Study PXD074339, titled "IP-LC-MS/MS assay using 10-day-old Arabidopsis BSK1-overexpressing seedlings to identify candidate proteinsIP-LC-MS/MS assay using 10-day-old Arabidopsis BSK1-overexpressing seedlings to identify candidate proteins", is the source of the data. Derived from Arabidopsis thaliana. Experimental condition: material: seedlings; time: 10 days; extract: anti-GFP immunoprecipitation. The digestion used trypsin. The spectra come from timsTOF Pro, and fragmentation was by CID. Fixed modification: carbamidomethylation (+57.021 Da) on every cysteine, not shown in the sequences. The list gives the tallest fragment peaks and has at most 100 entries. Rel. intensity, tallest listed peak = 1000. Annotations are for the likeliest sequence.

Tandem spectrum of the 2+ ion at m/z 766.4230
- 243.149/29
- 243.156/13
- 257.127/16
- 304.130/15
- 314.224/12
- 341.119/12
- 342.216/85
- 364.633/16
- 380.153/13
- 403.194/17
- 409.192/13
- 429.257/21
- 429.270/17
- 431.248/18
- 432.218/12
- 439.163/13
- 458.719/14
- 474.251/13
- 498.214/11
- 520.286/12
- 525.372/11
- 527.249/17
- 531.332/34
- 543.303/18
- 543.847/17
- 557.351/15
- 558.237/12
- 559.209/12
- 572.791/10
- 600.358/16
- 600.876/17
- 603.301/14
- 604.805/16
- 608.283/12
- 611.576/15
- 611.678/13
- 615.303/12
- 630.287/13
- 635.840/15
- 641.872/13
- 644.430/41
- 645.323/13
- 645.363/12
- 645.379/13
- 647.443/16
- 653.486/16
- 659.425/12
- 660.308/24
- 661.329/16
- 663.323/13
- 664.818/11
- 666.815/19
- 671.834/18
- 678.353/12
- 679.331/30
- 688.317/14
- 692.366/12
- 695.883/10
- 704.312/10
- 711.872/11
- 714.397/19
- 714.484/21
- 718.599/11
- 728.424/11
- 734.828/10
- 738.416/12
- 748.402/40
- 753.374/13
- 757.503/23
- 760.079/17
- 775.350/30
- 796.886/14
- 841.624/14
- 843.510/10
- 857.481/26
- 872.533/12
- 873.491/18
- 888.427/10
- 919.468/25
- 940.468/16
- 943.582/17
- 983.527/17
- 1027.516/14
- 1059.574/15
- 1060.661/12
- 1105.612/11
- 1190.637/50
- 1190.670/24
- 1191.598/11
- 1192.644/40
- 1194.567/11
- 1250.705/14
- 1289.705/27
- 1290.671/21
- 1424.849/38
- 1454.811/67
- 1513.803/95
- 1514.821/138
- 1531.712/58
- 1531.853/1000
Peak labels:
243.149 → b2
314.224 → a3
342.216 → b3
429.257 → b4
531.332 → y5
543.303 → y10-H2O++
645.363 → y12++
757.503 → y7
775.350 → b7
872.533 → y8
888.427 → b8
1190.637 → y11
1289.705 → y12
1531.853 → precursor
Candidate sequences:
- NKVSCADILALATR, 90%
Modifications: only the fixed ones
Calculated monoisotopic mass: 1530.8188 Da
Error: +8.2 ppm
Share of listed intensity explained: 45%
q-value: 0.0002
Neutral mass: 1530.831 Da